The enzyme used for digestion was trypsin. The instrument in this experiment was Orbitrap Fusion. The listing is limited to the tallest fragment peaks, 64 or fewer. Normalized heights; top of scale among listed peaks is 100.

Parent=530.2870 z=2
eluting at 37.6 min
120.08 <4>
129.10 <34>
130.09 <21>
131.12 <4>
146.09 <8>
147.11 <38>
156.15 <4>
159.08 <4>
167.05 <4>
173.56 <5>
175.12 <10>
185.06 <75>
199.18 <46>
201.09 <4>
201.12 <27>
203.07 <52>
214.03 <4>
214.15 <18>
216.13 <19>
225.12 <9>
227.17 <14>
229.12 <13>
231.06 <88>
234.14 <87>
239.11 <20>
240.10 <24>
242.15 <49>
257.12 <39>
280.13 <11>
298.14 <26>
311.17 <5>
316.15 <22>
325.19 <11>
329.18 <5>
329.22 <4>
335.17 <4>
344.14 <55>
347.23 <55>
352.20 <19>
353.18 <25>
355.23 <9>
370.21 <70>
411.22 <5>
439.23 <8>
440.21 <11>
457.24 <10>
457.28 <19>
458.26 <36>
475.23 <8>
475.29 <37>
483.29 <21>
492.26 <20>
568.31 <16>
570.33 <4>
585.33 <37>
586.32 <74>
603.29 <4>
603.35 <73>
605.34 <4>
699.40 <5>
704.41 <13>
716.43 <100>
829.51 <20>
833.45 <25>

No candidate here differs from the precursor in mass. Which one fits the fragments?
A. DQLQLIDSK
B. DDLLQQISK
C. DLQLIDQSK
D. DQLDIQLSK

Answer: B

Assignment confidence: confident, 99%
Explained peaks: y1 at 147.11 | y2 at 234.14 | y3 at 347.23 | y4 at 475.29 | y5 at 603.35 | y6 at 716.43 | y7 at 829.51 | b2 at 231.06 | b3 at 344.14 | y1-H2O at 129.10 | y1-NH3 at 130.09 | y2-H2O at 216.13 | y3-H2O at 329.22 | y4-H2O at 457.28 | y4-NH3 at 458.26 | y5-H2O at 585.33 | y5-NH3 at 586.32 | y6-NH3 at 699.40 | a2 at 203.07 | a3 at 316.15 | int LL-CO at 199.18 | int IS at 201.12 | int LQ-CO at 214.15 | int LL at 227.17 | int DL at 229.12 | int LQ at 242.15 | int QQ at 257.12 | int QIS-H2O at 311.17 | int QIS at 329.18 | int LLQ at 355.23 | int LQQ at 370.21 | int QQIS at 457.24 | int LLQQ at 483.29